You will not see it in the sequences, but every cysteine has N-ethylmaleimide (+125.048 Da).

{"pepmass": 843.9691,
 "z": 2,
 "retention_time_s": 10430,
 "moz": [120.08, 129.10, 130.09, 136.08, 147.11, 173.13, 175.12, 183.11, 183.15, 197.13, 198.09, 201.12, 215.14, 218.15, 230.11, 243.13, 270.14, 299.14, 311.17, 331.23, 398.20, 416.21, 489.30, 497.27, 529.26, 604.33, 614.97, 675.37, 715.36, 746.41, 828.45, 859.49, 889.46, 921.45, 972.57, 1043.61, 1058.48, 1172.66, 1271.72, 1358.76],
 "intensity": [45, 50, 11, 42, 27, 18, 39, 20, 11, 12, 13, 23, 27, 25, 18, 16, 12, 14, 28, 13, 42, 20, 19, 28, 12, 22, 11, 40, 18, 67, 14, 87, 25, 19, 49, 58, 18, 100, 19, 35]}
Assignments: 147.11 = y1 +K | 218.15 = y2 +A | 331.23 = y3 +I | 489.30 = y5 +SA | 604.33 = y6 +D | 675.37 = y7 +A | 746.41 = y8 +A | 859.49 = y9 +L | 972.57 = y10 +I | 1043.61 = y11 +A | 1172.66 = y12 +E | 1271.72 = y13 +V | 1358.76 = y14 +S | 201.12 = b2 +VT | 416.21 = b4 +QS | 715.36 = b7 +VEA | 828.45 = b8 +I | 129.10 = y1-H2O | 130.09 = y1-NH3 | 183.11 = b2-H2O | 311.17 = b3-H2O | 398.20 = b4-H2O | 497.27 = b5-H2O | 173.13 = a2 | 230.11 = internal TQ
ID: VTQSVEAILAADSAIAK
Confidence in the match: very high
Mods: none
Molecular formula: C73H127N19O26
Precursor mass error: +2.2 ppm
Intensity explained: 73%
Backbone bonds with an ion: 14 of 16
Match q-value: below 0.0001
Protein: Ubiquitin carboxyl-terminal hydrolase (Usp5, Q9VZU7)
Species: Drosophila melanogaster
Neutral mass: 1685.924 Da

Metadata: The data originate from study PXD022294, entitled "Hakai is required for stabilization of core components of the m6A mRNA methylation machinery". Source species: Drosophila melanogaster. Conditions of this sample: strain: S2R+; material: cells; genotype: control knockdown (lacZ dsRNA). For digestion, trypsin was used. The instrument was Q Exactive Plus, and the fragmentation method was HCD.